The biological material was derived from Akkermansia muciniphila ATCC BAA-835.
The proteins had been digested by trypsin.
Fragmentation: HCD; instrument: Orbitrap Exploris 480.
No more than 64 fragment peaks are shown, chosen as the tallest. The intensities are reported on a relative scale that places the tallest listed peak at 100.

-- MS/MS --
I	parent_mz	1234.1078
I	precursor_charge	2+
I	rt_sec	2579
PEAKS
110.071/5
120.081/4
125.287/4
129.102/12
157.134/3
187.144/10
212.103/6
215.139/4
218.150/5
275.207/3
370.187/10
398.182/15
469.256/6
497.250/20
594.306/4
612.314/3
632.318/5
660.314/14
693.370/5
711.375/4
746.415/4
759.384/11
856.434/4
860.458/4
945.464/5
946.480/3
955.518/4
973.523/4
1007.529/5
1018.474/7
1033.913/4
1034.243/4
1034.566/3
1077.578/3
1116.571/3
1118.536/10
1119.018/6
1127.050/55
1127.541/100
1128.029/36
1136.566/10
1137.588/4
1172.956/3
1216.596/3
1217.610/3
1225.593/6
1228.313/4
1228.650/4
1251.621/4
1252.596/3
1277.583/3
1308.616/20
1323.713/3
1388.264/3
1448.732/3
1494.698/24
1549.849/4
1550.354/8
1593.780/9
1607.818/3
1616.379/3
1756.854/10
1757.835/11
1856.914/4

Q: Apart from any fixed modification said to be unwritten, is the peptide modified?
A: None to report.

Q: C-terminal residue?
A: Lysine, symbol K.

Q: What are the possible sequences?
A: TLPGGWVYVWGDEFNGSRIDAK
How sure: 99%

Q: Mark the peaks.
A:
  120.08 imm(F)
  129.10 y1-H2O
  187.14 a2
  212.10 internal-PGG
  215.14 b2
  218.15 y2
  398.18 internal-PGGW
  497.25 internal-PGGWV
  594.31 b6-H2O
  612.31 b6
  660.31 internal-PGGWVY
  693.37 b7-H2O
  711.38 b7
  746.42 y7
  856.43 b8-H2O
  860.46 y8
  955.52 b9-H2O
  973.52 b9
  1007.53 y9
  1118.54 y20-NH3^2+
  1127.05 y20^2+
  1136.57 y10
  1225.59 p-NH3^2+
  1308.62 y12
  1494.70 y13
  1593.78 y14
  1756.85 y15